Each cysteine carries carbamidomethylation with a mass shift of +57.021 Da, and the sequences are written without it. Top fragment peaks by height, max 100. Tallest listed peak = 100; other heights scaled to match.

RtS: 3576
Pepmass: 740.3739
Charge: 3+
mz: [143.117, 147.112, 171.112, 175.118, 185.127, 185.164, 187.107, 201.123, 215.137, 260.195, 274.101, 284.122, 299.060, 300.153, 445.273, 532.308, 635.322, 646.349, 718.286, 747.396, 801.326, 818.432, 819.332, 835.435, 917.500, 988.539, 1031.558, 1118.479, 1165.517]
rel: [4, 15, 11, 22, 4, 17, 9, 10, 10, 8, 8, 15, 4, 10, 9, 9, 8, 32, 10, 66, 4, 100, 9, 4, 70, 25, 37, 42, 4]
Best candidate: SGETEDVTIADLAVATNSGQIK
Certainty: 99%
Calculated monoisotopic mass: 2218.0965 Da; Precursor mass error: +1.5 ppm; Backbone bonds with an ion: 13 of 21; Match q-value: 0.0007; Order not shown by the fragments: S1-E3, T4-V7, I9-D11, G19-Q20
Peak annotations:
143.117 → internal-AV-CO
147.112 → y1
171.112 → internal-AV
185.127 → internal-IA
201.123 → internal-VT
215.137 → internal-TI
260.195 → y2
274.101 → b3
300.153 → internal-IAD
445.273 → y4
532.308 → y5
646.349 → y6
718.286 → b7
747.396 → y7
801.326 → b8-H2O
818.432 → y8
819.332 → b8
917.500 → y9
988.539 → y10
1118.479 → b11

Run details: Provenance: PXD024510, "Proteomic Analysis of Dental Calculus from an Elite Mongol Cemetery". Recorded for this sample: organism: Homo sapiens; material: dental calculus (archaeological); extract: SP3 protein extraction, trypsin digest. Peptides were generated by digestion with trypsin. Spectra were acquired on Q Exactive.